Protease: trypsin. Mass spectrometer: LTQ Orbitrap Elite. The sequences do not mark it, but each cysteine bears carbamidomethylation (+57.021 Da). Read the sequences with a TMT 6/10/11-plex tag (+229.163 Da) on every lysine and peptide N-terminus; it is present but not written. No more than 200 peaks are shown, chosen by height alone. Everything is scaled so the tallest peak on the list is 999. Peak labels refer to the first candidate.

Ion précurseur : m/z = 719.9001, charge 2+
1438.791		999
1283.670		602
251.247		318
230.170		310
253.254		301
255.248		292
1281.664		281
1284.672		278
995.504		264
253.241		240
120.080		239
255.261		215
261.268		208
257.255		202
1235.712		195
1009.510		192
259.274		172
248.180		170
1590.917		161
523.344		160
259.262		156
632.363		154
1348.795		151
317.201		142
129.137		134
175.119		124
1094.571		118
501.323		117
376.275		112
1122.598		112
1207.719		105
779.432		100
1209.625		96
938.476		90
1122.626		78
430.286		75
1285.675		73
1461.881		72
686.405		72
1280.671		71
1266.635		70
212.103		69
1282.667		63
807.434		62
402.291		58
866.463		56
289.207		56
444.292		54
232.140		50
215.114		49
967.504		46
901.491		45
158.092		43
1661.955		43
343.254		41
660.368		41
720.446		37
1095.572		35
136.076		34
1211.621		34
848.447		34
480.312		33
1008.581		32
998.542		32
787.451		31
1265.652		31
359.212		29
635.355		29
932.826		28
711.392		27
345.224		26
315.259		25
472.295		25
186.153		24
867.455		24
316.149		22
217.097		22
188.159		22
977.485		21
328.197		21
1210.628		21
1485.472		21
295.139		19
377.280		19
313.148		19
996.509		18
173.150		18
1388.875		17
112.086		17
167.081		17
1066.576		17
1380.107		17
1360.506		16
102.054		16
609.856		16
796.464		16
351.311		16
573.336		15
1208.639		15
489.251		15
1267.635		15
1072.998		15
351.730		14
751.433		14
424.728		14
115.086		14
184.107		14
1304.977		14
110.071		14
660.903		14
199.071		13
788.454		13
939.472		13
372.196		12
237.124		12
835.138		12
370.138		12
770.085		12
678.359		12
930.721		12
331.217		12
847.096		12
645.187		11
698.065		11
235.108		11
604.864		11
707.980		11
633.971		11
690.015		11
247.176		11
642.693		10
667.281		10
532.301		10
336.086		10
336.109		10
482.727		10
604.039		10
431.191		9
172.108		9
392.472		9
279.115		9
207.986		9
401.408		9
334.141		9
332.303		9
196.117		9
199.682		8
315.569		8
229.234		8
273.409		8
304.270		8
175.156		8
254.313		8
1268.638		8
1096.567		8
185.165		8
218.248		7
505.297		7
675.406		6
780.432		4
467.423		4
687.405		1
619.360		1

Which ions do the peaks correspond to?
  102.054 Imm-E
  112.086 Imm-R-NH3
  120.080 Imm-F
  129.137 reporter
  158.092 y1-NH3+
  175.119 y1+
  215.114 y2-NH3+
  230.170 intact tag
  232.140 y2+
  289.207 a1+
  316.149 SEV internal
  317.201 b1+
  328.197 y3-NH3+
  345.224 y3+
  402.291 a2+
  430.286 b2+
  444.292 y4+
  501.323 b3+
  573.336 y5+
  632.363 b4+
  660.368 y6+
  711.392 precursor-NH3++
  751.433 a5+
  779.432 b5+
  780.432 b5+ isotope
  807.434 y7+
  848.447 b6-H2O+
  866.463 b6+
  938.476 y8+
  939.472 y8+ isotope
  967.504 a7+
  995.504 b7+
  996.509 b7+ isotope
  1009.510 y9+
  1066.576 a8+
  1094.571 b8+
  1095.572 b8+ isotope
  1096.567 b8+ 2nd isotope
  1122.598 y10+
  1438.791 precursor+

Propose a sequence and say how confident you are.
  SIAMFSEVIGR [99%]

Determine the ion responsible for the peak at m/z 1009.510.
The peak at m/z 1009.510 is the ion y9+, which here means the last 9 residues (AMFSEVIGR), charge 1+.

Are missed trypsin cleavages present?
Zero.